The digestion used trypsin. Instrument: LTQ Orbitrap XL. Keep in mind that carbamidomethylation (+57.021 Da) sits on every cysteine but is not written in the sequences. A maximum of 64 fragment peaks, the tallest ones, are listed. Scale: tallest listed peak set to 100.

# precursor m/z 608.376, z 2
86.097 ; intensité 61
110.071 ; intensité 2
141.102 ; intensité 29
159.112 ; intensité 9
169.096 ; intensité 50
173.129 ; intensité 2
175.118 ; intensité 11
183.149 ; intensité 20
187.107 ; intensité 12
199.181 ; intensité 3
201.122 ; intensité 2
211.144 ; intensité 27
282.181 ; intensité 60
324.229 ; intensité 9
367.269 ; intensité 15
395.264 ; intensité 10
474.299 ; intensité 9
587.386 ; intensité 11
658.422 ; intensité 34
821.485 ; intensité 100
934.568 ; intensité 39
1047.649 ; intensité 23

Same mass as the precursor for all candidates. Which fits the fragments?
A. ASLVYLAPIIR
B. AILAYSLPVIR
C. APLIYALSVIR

Answer: C
Count the b and y ions that match: 1 for A, 1 for B and 10 for C.

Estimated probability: 99%
Explained peaks: immonium L/I 86.097 | a2 141.102 | int SV-28 159.112 | b2 169.096 | int LS-28 173.129 | y1 175.118 | int PL-28 183.149 | int SV 187.107 | int LS 201.122 | int PL 211.144 | b3 282.181 | int PLI 324.229 | a4 367.269 | b4 395.264 | y4 474.299 | y5 587.386 | y6 658.422 | y7 821.485 | y8 934.568 | y9 1047.649